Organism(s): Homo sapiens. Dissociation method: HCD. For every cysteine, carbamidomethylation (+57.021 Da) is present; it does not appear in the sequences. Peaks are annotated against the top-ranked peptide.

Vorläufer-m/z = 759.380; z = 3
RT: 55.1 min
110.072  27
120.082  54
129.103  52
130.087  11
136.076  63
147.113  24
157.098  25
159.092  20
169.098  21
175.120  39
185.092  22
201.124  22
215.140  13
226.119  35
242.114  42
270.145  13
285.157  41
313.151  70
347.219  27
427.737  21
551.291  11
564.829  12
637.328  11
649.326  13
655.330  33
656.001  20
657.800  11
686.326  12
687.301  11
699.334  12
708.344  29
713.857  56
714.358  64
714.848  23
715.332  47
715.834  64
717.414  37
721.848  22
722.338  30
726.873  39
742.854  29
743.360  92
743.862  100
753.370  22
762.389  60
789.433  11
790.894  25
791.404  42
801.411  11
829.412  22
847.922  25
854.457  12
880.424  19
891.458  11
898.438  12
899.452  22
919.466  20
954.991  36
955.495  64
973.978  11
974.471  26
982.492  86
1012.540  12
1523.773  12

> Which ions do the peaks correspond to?
175.120 y1
717.414 y6
854.457 y7
427.737 y7(2+)
1012.540 y9
713.857 y13(2+)
1523.773 y14
762.389 y14(2+)
790.894 y15(2+)
847.922 y16(2+)
898.438 y17(2+)
982.492 y19(2+)
185.092 b2
242.114 b3
313.151 b4
973.978 y19-NH3(2+)
157.098 a2
285.157 a4
753.370 precursor-H2O(3+)
226.119 int(GAP)
270.145 int(PAT)
110.072 imm. H
714.358 y13(2+) isotope

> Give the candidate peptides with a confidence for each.
* PSGAPATNGPPTTDSAHGLQMLR	0.99

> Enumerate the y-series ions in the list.
y1, y6, y7, y9, y13, y14, y15, y16, y17 and y19.

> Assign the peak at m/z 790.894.
For m/z 790.894, the assignment is y15(2+): the last 15 residues (GPPTTDSAHGLQMLR), charge 2+.